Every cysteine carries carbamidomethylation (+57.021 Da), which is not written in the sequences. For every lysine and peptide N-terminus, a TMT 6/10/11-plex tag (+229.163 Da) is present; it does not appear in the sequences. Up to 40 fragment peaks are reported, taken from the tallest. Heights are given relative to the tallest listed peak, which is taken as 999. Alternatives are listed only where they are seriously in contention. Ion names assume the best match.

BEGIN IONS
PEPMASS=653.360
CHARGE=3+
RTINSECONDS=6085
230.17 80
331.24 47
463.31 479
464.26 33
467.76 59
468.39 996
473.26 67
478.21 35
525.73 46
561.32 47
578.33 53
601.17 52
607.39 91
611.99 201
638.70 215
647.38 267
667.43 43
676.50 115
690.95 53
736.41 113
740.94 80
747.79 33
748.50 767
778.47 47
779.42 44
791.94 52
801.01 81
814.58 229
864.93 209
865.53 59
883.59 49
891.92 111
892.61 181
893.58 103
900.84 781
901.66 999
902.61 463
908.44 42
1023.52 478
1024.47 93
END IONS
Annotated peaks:
468.39  y4++
748.50  b9++
463.31  y2
1023.52  b7
647.38  prec-H2O+++
814.58  y10++
611.99  y7++
676.50  y8++
736.41  b4
1024.47  b7 13C
607.39  b3
740.94  y9++
690.95  b8++
578.33  y3
791.94  b10++
331.24  b1
525.73  y5++
667.43  y8-H2O++
908.44  b6
478.21  b2
464.26  y2 13C
ID: TFEETADKDSK (prob. 99%)
PTMs: only the fixed ones; Formula: C77[13C]12H143N16[15N]3O29; Theoretical neutral mass: 1957.0613 Da; Explained intensity: 54%; Cleavages seen: 9 of 10; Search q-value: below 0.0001; Protein match: Bile acid-CoA:amino acid N-acyltransferase (Baat, Q63276); Protein's organism: Rattus norvegicus; Precursor neutral mass: 1957.058 Da; Residues whose order the peaks leave open: T5-A6

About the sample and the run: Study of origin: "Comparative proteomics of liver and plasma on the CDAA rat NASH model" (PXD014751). The sample was prepared from Rattus norvegicus. Sample conditions: strain: Han Wistar (RjHan:WI); time: 12 weeks on diet; diet: CDAA and CSAA animals mixed in one TMT plex. The proteins underwent trypsin digestion. Mass spectrometer Orbitrap Fusion Lumos, fragmentation CID. Expect fragment mass errors of up to 0.5 m/z.